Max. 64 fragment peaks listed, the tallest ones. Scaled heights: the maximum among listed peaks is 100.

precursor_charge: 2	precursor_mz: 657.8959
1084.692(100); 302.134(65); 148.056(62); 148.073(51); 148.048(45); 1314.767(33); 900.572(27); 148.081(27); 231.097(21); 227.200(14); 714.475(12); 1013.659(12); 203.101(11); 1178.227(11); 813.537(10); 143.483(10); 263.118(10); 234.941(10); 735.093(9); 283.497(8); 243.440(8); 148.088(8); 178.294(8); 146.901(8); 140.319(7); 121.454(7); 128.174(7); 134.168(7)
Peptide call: TEALSVVELLLK
Estimated confidence: 90%
Precursor mass error: -2.6 ppm; Cleavages seen: 5 of 11; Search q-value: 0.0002; Protein's organism: Mus musculus; Observed mass: 1313.777 Da
Peak assignments: 714.48 = y(6) | 813.54 = y(7) | 900.57 = y(8) | 1013.66 = y(9) | 1084.69 = y(10) | 231.10 = b(2) | 302.13 = b(3) | 203.10 = a(2)

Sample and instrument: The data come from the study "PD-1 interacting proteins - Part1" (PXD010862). Species of origin: Mus musculus. The sample: material: CD4+ effector T cells; extract: Strep-Tactin affinity purification of PD-1 complexes. Proteins were subjected to digestion with trypsin. Acquisition was done on Orbitrap Fusion Lumos. Processing: isotope clusters collapsed and converted to charge 1; other peaks left as measured.